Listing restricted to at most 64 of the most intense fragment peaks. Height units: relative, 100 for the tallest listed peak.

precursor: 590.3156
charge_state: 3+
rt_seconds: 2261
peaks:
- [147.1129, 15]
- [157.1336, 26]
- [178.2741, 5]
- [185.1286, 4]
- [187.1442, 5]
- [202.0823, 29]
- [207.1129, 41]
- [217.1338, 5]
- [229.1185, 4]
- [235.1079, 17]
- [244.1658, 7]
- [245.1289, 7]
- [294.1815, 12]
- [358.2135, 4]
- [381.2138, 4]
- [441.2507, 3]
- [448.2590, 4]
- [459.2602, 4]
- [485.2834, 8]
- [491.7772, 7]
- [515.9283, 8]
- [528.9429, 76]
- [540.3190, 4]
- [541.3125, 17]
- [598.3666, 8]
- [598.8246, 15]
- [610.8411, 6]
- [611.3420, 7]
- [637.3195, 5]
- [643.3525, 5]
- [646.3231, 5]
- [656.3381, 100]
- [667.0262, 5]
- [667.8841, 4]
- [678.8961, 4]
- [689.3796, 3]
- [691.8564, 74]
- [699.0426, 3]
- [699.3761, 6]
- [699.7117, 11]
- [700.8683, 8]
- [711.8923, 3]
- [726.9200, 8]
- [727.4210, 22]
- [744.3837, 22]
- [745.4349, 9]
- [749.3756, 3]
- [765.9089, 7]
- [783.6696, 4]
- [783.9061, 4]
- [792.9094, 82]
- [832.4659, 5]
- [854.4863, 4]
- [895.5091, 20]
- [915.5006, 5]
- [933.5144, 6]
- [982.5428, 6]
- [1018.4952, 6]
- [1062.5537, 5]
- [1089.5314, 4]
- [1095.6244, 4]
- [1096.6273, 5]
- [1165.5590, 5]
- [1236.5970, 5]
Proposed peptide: ALPSDNIRHALAESFK (prob. 90%)
Error: -1.0 ppm | Explained intensity: 40% | Residues the ladder does not order: A1-L2, N6-E13
Matched peaks:
ion	m/z
y1	147.1129
y2	294.1815
y3	381.2138
y11 2+	643.3525
y12 2+	700.8683
y13 2+	744.3837
y14 2+	792.9094
y14 3+	528.9429
b2	185.1286
y12-H2O 2+	691.8564
y14-H2O 2+	783.9061
a2	157.1336

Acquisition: The study covers Homo sapiens and Mus musculus. The study asks how the dioxygenase JMJD5 acts on its targets and identifies arginine hydroxylation of ISY1, which then inhibits PRMT6. These runs analyse ISY1 in the presence of wild-type or catalytically dead JMJD5, in triplicate, presumably to detect the JMJD5-dependent hydroxylation. Sample conditions: genotype: JMJD5 wild type. The digesting enzyme was trypsin. MS2 spectra: HCD, acquired on Orbitrap Fusion Lumos.